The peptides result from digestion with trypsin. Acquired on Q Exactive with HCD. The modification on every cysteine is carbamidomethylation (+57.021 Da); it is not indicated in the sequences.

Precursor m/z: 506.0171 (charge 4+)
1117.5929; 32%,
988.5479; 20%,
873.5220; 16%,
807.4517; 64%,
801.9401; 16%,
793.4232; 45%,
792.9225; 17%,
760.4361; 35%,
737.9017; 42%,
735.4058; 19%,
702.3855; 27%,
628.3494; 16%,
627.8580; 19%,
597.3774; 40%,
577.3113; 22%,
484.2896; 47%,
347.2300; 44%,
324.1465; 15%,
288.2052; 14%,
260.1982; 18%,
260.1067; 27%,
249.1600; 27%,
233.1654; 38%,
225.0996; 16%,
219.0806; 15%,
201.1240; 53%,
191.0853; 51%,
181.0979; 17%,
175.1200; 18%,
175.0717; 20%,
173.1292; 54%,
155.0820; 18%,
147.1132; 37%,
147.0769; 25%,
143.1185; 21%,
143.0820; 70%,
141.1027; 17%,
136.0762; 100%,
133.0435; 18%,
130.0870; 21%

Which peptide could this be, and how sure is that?
LSSMQAGTKEDLYLHSLK
Confidence: 99%
Other candidates: none

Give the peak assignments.
130.0870: y1-NH3
136.0762: imm Y
147.0769: int. SS-CO
147.1132: y1
173.1292: a2
175.0717: int. SS
191.0853: int. SM-CO
201.1240: b2
219.0806: int. SM
225.0996: int. HS
260.1067: int. MQ
260.1982: y2
347.2300: y3
484.2896: y4
597.3774: y5
702.3855: y12^2
737.9017: y13^2
760.4361: y6
792.9225: y14-H2O^2
793.4232: y14-NH3^2
873.5220: y7
988.5479: y8
1117.5929: y9

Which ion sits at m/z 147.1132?
m/z 147.1132 = y1; the last residue (K), charge 1+.